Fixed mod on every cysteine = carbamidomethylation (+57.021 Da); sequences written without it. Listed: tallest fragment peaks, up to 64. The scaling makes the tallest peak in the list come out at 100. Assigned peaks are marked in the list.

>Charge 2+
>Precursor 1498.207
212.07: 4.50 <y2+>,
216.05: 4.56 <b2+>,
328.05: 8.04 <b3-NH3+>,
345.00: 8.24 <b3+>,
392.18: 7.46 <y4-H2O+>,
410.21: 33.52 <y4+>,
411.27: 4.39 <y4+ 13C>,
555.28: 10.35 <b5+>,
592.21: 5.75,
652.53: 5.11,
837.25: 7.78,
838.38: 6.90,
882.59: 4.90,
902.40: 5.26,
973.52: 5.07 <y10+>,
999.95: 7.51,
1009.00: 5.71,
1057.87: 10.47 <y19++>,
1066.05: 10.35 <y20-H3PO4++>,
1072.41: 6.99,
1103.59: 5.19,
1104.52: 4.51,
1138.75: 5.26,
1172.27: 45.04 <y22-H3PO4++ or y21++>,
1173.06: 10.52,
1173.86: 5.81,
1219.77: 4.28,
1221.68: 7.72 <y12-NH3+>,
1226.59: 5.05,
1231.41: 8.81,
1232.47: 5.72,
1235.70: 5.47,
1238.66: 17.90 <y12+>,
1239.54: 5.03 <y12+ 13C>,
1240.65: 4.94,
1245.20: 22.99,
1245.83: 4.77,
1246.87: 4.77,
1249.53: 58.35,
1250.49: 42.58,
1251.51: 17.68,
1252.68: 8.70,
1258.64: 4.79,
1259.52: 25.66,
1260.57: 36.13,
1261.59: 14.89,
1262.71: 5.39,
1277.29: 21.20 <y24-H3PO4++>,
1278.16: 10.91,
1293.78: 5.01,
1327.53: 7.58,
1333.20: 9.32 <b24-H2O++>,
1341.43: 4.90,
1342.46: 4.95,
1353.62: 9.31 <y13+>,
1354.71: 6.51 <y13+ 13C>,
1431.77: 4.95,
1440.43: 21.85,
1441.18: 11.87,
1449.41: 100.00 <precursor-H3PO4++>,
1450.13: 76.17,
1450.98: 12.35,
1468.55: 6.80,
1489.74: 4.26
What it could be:
1. SQEPIPDDQK(+8)VS(ph)DDDK(+8)EK(+8)GEGALPTGK(+8) (prob. 98%)
Elemental formula: C96[13C]24H196N25[15N]8O52P
Calculated monoisotopic mass: 2994.4013 Da
Explained intensity: 38%
Protein: Protein LYRIC (MTDH, Q86UE4)

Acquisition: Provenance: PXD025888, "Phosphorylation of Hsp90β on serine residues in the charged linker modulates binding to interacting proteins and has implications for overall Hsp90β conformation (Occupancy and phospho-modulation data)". The sample under study is from Homo sapiens. Spectrometer: Orbitrap Fusion. Low-resolution MS/MS; allow 0.5 m/z on fragment masses.